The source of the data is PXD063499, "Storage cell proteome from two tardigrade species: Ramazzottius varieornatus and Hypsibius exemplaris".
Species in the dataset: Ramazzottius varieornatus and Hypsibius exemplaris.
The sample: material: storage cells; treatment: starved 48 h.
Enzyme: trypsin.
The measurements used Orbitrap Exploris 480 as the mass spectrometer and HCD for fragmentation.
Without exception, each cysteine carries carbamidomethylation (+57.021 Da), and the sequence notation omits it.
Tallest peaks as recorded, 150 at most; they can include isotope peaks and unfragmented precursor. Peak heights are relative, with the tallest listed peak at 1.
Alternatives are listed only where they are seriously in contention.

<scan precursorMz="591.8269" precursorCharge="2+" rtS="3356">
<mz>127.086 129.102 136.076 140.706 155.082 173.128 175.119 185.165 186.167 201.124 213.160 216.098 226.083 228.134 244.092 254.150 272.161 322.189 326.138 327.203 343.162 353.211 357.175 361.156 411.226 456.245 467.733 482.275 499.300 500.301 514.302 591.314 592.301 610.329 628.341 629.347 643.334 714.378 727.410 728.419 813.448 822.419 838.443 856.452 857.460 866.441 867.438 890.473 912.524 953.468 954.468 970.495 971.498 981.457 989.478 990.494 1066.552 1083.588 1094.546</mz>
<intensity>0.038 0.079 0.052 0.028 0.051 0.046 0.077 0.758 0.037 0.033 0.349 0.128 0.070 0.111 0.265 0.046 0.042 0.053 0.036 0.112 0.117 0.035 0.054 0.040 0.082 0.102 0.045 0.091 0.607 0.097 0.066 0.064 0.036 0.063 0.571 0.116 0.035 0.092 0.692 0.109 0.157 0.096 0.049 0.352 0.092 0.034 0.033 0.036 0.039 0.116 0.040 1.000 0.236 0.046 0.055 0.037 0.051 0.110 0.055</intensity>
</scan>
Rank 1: VLNEVEPNLR (high)
Mods: none
Elemental formula: C51H87N15O17
Theoretical neutral mass: 1181.6404 Da
Explained intensity: 81%
Cleavages seen: 7 of 9
Observed mass: 1181.639 Da
Residues the ladder does not order: P7-L9
Peak identities:
m/z 175.119: y1+
m/z 499.300: y4+
m/z 628.341: y5+
m/z 727.410: y6+
m/z 856.452: y7+
m/z 970.495: y8+
m/z 1083.588: y9+
m/z 213.160: b2+
m/z 327.203: b3+
m/z 456.245: b4+
m/z 482.275: y4-NH3+
m/z 610.329: y5-H2O+
m/z 838.443: y7-H2O+
m/z 953.468: y8-NH3+
m/z 1066.552: y9-NH3+
m/z 185.165: a2+
m/z 216.098: internal-NE-CO
m/z 226.083: internal-NE-H2O
m/z 228.134: internal-LN
m/z 244.092: internal-NE
m/z 343.162: internal-NEV
m/z 357.175: internal-LNE
m/z 186.167: a2+ isotope
m/z 500.301: y4+ isotope
m/z 629.347: y5+ isotope
m/z 728.419: y6+ isotope
m/z 857.460: y7+ isotope
m/z 954.468: y8-NH3+ isotope
m/z 971.498: y8+ isotope